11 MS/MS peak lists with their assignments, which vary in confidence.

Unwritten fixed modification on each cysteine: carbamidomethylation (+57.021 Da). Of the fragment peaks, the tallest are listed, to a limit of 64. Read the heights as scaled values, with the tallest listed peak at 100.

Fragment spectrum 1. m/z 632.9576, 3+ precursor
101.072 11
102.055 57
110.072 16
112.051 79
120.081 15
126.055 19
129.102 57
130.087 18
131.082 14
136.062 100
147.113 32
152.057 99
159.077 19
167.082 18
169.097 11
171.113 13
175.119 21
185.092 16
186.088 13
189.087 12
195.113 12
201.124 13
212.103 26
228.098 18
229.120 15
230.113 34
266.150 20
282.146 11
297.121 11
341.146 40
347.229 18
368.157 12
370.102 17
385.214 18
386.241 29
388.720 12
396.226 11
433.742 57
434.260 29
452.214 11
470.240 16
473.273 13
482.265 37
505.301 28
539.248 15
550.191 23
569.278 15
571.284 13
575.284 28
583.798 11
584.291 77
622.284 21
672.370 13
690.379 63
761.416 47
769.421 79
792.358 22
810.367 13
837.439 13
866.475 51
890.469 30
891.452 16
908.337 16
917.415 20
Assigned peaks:
147.11,y1 +K
347.23,y3 +SL
434.26,y4 +S
505.30,y5 +A
690.38,y8 +GGA
761.42,y9 +A
189.09,b2 +ST
370.10,b3 +T[Phospho]
908.34,b8
129.10,y1-H2O
130.09,y1-NH3
672.37,y8-H2O
550.19,b5-H2O
810.37,b8-H3PO4
186.09,internal AGG
212.10,internal AAS-H2O
230.11,internal AAS
341.15,internal PNE
539.25,internal PTPNE
102.06,imm(E)
Top candidate: STT[Phospho]PTPNEVEAGGAASSLK
ID confidence: moderate, 75%
Next best: STTPT[Phospho]PNEVEAGGAASSLK, very low, 15%; S[Phospho]TTPTPNEVEAGGAASSLK, very low, 5%
Neutral mass: 1895.851 Da

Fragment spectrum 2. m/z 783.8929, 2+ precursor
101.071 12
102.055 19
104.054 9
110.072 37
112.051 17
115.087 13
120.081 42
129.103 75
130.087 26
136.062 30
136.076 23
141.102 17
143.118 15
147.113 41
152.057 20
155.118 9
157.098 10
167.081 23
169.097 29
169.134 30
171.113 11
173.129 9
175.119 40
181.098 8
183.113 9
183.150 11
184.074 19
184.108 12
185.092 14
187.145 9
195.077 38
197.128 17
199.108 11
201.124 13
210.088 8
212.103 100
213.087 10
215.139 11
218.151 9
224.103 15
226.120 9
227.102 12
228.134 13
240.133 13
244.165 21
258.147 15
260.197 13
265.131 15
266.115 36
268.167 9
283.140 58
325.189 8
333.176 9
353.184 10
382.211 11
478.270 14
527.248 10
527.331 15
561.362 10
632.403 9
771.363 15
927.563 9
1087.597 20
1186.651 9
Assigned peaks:
147.11,y1 +K
260.20,y2 +L
561.36,y5 +STL
632.40,y6 +A
212.10,b2 +NP
283.14,b3 +A
382.21,b4 +V
129.10,y1-H2O
130.09,y1-NH3
1087.60,y11-H3PO4
195.08,b2-NH3
265.13,b3-H2O
266.12,b3-NH3
184.11,a2
268.17,internal PAV
Top candidate: NPAVS[Phospho]ADSLASTLLK
ID confidence: low, 55%
Next best: NPAVSADS[Phospho]LASTLLK, low, 45%
Neutral mass: 1565.771 Da

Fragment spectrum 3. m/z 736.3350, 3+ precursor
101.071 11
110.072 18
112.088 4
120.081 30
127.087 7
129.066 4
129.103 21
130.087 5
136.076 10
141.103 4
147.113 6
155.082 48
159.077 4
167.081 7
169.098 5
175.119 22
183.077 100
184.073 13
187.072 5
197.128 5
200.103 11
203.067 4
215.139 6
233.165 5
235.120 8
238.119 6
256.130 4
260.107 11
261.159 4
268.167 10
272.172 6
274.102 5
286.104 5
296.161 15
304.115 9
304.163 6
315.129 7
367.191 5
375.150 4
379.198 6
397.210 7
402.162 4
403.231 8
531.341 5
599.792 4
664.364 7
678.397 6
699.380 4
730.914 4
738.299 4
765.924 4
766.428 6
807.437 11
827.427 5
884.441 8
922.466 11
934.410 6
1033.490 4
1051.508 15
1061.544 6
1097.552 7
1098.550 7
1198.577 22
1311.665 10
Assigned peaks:
175.12,y1 +R
304.16,y2 +E
403.23,y3 +V
678.40,y5 +FK
807.44,y6 +E
922.47,y7 +D
1051.51,y8 +E
1198.58,y9 +F
599.79,y9++
1311.67,y10 +L
1033.49,y8-H2O
183.08,b2-H3PO4
296.16,b3-H3PO4
397.21,b4-H3PO4
159.08,internal DA-CO
187.07,internal DA
197.13,internal LT-H2O
200.10,internal AQ
203.07,internal SD
215.14,internal LT
233.17,internal LF-CO
261.16,internal LF
274.10,internal SDA
286.10,internal TSD-H2O
304.12,internal TSD
315.13,internal DAQ
375.15,internal TSDA
402.16,internal SDAQ
101.07,imm(Q)
112.09,imm(R-NH3)
120.08,imm(F)
Top candidate: [Acetyl]-S[Phospho]ALTSDAQLFEDEFKVER
ID confidence: very high, 98%
Next best: n/a
Mass error: +0.0 ppm
Explained intensity: 57%
Cleavages seen: 9 of 17
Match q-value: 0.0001
Neutral mass: 2205.983 Da

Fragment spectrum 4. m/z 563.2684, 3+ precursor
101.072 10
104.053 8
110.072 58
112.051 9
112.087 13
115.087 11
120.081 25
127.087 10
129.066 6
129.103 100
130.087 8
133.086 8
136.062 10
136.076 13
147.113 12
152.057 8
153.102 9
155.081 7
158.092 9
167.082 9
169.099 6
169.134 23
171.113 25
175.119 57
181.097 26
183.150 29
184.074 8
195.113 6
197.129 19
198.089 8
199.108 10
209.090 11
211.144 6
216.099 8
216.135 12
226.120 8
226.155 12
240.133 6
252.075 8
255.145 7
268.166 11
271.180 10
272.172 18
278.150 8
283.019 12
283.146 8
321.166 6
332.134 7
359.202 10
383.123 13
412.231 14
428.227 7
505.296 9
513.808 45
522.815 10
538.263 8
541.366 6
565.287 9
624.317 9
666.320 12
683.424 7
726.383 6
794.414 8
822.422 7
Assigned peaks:
175.12,y1 +R
538.26,y4 +EAY
666.32,y5 +Q
794.41,y6 +K
158.09,y1-NH3
412.23,b4-H3PO4
255.15,b5-H3PO4++
624.32,b6-H3PO4
101.07,imm(Q)
112.09,imm(R-NH3)
136.08,imm(Y)
Top candidate: RTAT[Phospho]PDTAKQEAYR
ID confidence: moderate, 80%
Next best: RT[Phospho]ATPDTAKQEAYR, very low, 10%
Neutral mass: 1686.783 Da

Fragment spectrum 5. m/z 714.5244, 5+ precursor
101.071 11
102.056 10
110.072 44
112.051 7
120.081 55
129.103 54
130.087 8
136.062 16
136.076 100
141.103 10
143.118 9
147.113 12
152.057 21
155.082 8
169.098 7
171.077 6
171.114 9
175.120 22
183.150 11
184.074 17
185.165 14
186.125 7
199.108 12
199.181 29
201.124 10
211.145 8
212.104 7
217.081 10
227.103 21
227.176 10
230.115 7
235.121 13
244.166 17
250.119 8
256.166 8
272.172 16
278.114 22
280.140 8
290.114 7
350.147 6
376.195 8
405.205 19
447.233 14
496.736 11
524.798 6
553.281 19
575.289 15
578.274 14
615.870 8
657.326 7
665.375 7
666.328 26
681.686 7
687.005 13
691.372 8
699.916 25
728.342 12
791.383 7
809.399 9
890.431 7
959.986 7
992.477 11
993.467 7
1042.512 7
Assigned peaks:
175.12,y1 +R
376.20,y4 +GSG
447.23,y5 +A
575.29,y6 +Q
809.40,y8 +PH
405.21,y8++
791.38,y8-H2O
992.48,y11-H3PO4
496.74,y11-H3PO4++
553.28,y12-H3PO4++
666.33,y14-H3PO4++
290.11,b3-H2O
350.15,internal PHD
101.07,imm(Q)
102.06,imm(E)
110.07,imm(H)
136.08,imm(Y)
Top candidate: GSYNYNTQAVNSLPHDHGLAPEIGGS[Phospho]PHQAGSGR
ID confidence: low, 60%
Next best: anything else, low, 40%
Neutral mass: 3567.586 Da

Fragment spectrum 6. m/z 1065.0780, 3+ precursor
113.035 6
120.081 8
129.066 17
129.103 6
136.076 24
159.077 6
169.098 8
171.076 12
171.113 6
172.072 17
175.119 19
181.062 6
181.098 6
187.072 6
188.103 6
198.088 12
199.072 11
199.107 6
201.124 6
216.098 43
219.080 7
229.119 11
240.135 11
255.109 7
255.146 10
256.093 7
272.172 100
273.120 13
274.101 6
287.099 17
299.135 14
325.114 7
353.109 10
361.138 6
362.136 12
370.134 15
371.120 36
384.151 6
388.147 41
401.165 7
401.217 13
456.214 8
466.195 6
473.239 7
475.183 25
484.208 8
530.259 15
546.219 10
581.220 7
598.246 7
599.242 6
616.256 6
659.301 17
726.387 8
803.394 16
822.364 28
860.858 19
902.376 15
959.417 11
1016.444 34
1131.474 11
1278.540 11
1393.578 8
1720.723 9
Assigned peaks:
175.12,y1 +R
272.17,y2 +P
401.22,y3 +E
530.26,y4 +E
659.30,y5 +E
822.36,y6 +Y
959.42,y7 +H
1016.44,y8 +G
1131.47,y9 +D
1278.54,y10 +F
1393.58,y11 +D
1720.72,y14 +PTE
860.86,y14++
216.10,b2 +TN
273.12,b3 +G
388.15,b4 +D
616.26,b6 +ID
255.15,y2-NH3
902.38,y15-H3PO4++
198.09,b2-H2O
199.07,b2-NH3
255.11,b3-H2O
256.09,b3-NH3
370.13,b4-H2O
371.12,b4-NH3
484.21,b5-NH3
598.25,b6-H2O
188.10,a2
159.08,internal SA
171.11,internal PT-CO
172.07,internal NG
181.10,internal PT-H2O
187.07,internal AD
199.11,internal PT
201.12,internal DI-CO
219.08,internal MS
229.12,internal DI
287.10,internal NGD
361.14,internal SSAD
401.17,internal GDID
475.18,internal DIDM
120.08,imm(F)
136.08,imm(Y)
Top candidate: TNGDIDMSSADANT[Phospho]PTEDFDGHYEEEPR
ID confidence: high, 95%
Next best: n/a
Mass error: -0.5 ppm
Explained intensity: 79%
Cleavages seen: 16 of 27
Neutral mass: 3192.212 Da

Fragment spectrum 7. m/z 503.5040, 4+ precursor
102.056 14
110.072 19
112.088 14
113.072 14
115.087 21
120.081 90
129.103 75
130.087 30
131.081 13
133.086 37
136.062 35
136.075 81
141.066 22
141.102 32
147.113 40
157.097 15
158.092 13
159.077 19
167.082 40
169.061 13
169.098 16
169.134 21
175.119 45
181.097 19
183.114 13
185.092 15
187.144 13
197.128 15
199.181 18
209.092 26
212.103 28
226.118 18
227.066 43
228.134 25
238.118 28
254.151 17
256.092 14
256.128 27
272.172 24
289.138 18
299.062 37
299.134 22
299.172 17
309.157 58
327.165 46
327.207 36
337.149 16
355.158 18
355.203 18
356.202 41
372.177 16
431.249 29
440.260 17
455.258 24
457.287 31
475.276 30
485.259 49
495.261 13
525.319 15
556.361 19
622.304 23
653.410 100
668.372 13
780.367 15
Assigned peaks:
147.11,y1 +K
457.29,y4 +GRP
556.36,y5 +V
653.41,y6 +P
327.21,y6++
129.10,y1-H2O
130.09,y1-NH3
440.26,y4-NH3
169.06,b2-H2O
256.09,b3-H2O
355.16,b4-H2O
102.06,a1
159.08,a2
112.09,imm(R-NH3)
Top candidate: EGSVPNS[Phospho]PAPSAALPVGRPK
ID confidence: very low, 35%
Next best: EGS[Phospho]VPNSPAPSAALPVGRPK, very low, 20%; EGSVPNSPAPS[Phospho]AALPVGRPK, very low, 5%; anything else, low, 40%
Neutral mass: 2009.987 Da

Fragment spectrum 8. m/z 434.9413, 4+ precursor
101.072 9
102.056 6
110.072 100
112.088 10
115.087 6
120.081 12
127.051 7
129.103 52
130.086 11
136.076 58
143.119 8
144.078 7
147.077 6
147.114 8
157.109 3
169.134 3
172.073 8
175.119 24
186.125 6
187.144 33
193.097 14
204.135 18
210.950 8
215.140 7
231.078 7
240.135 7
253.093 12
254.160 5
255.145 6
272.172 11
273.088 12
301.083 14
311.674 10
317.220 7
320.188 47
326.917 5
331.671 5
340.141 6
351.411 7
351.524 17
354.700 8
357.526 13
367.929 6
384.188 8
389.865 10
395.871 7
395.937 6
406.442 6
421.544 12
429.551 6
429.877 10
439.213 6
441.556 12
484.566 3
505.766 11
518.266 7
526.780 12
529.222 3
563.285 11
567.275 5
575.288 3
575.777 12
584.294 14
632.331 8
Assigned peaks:
175.12,y1 +R
272.17,y2 +P
320.19,y5++ +PNR
575.78,y9++
384.19,y9+++
351.41,y11++++ +HD
172.07,b2 +NG
157.11,y1-H2O
254.16,y2-H2O
255.15,y2-NH3
311.67,y5-NH3++
354.70,y6-H3PO4++
526.78,y9-H3PO4++
584.29,y10-H3PO4++
144.08,a2
253.09,internal HD
110.07,imm(H)
112.09,imm(R-NH3)
136.08,imm(Y)
Top candidate: NGYHDGMRS[Phospho]PNRPR
ID confidence: very high, 99%
Next best: n/a
Mass error: -0.1 ppm
Explained intensity: 45%
Cleavages seen: 6 of 13
Neutral mass: 1735.736 Da

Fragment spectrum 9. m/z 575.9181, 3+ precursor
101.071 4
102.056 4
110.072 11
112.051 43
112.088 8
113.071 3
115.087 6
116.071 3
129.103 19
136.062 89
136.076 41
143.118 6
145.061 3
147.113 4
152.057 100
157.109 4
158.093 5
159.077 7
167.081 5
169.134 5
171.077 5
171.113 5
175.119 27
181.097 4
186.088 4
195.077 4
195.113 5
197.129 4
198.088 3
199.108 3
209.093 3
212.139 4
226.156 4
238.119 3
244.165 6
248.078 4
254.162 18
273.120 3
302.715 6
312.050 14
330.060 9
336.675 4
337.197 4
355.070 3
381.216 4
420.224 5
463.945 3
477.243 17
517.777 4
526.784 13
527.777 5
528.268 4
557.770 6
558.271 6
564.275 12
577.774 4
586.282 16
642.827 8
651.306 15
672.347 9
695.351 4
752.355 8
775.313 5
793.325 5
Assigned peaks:
175.12,y1 +R
420.22,y4 +SAS
477.24,y5 +G
564.28,y6 +S
651.31,y7 +S
752.36,y8 +T
254.16,b2 +RP
157.11,y1-H2O
158.09,y1-NH3
337.20,b3-H3PO4
793.33,b7-H2O
112.09,imm(R-NH3)
136.08,imm(Y)
Top candidate: RPT[Phospho]TTSSYTSSGSASR
ID confidence: very low, 25%
Next best: RPTTTSSY[Phospho]TSSGSASR, very low, 20%; RPTTTS[Phospho]SYTSSGSASR, very low, 15%; RPTTTSS[Phospho]YTSSGSASR, very low, 15%; anything else, very low, 25%
Neutral mass: 1724.732 Da

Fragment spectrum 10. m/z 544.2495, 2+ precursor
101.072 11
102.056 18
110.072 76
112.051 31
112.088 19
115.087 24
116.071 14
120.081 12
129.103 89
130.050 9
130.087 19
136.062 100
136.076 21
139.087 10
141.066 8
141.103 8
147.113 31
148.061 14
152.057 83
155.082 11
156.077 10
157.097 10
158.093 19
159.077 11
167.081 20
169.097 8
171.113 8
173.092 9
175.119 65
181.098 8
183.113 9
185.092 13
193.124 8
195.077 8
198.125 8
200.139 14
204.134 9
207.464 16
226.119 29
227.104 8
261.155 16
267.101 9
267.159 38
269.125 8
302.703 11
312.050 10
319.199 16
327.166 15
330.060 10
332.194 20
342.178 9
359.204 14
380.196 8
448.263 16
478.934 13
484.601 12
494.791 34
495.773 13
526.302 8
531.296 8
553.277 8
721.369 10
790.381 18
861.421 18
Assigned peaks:
175.12,y1 +R
359.20,y3 +PS
721.37,y6 +NTF
200.14,b2 +KA
158.09,y1-NH3
342.18,y3-NH3
790.38,y7-H3PO4
861.42,y8-H3PO4
183.11,b2-NH3
112.09,imm(R-NH3)
120.08,imm(F)
Top candidate: KAS[Phospho]NTFPSR
ID confidence: high, 90%
Next best: KASNT[Phospho]FPSR, very low, 5%
Mass error: -1.4 ppm
Explained intensity: 17%
Cleavages seen: 4 of 8
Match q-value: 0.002
Neutral mass: 1086.484 Da

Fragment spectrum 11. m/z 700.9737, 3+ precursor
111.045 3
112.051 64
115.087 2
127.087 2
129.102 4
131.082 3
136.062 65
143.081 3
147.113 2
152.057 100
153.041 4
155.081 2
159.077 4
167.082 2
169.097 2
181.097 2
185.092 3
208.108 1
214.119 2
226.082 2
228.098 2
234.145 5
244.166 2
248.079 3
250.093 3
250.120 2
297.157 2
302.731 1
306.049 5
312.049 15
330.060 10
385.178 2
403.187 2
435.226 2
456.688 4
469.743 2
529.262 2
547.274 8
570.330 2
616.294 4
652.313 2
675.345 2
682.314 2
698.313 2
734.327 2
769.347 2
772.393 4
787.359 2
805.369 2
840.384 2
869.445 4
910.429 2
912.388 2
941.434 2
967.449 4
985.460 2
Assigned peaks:
147.11,y1 +K
234.15,y2 +S
547.27,y5 +PSE
456.69,y8++ +PTS[Phospho]
159.08,b2 +AS
734.33,b9
805.37,b10 +A
129.10,y1-H2O
529.26,y5-H2O
616.29,y6-H3PO4
985.46,y11-H3PO4
228.10,b3-H2O
787.36,b10-H2O
131.08,a2
Top candidate: ASSTTGSAAAAAAGGGPTS[Phospho]PSESK
ID confidence: high, 85%
Next best: anything else, very low, 15%
Mass error: -0.7 ppm
Explained intensity: 12%
Cleavages seen: 7 of 23
Neutral mass: 2099.899 Da

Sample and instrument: The sample was prepared from Neurospora crassa. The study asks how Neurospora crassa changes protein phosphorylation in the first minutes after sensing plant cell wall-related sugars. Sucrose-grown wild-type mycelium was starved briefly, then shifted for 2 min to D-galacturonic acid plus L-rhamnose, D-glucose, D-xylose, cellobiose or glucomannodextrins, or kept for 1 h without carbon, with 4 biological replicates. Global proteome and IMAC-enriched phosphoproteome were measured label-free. Digestion: trypsin. These spectra were measured on Q Exactive.